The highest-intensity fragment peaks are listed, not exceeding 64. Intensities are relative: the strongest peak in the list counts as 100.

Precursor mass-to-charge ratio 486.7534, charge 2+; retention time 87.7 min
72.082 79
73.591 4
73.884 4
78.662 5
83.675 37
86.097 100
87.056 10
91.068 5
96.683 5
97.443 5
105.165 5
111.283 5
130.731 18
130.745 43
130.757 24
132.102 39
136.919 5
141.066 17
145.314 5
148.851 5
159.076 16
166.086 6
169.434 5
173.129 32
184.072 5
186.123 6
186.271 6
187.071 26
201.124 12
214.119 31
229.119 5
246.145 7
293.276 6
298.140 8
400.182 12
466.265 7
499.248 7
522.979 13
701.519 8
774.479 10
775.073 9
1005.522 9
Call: GEVNVLDNL
Confidence: almost certain
Mods: none | Monoisotopic mass: 971.4924 Da | Error: -0.1 ppm | Intensity explained: 51% | Cleavages seen: 5 of 8 | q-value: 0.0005 | Protein match: E3 ubiquitin-protein ligase TRIM22 (TRIM22, Q8IYM9) | Species: Homo sapiens | Order not fixed by the main ion series: G1-E2, V3-N4, L6-D7
Fragment matches:
- y1, 132.102
- y2, 246.145
- b2, 187.071
- b4, 400.182
- b5, 499.248
- y2-NH3, 229.119
- a2, 159.076
- internal VN-CO, 186.123
- internal VN, 214.119
- Imm-V, 72.082
- Imm-L/I, 86.097
- Imm-N, 87.056

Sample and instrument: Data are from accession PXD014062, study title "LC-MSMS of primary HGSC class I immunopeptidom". Origin (species): Homo sapiens. Sample conditions: material: ovarian tumor tissue; clinical group: high-grade serous ovarian carcinoma; extract: MHC class I immunoprecipitated peptides (W6/32). The peptides were analyzed without enzymatic digestion. The experiment used Q Exactive HF as its mass spectrometer.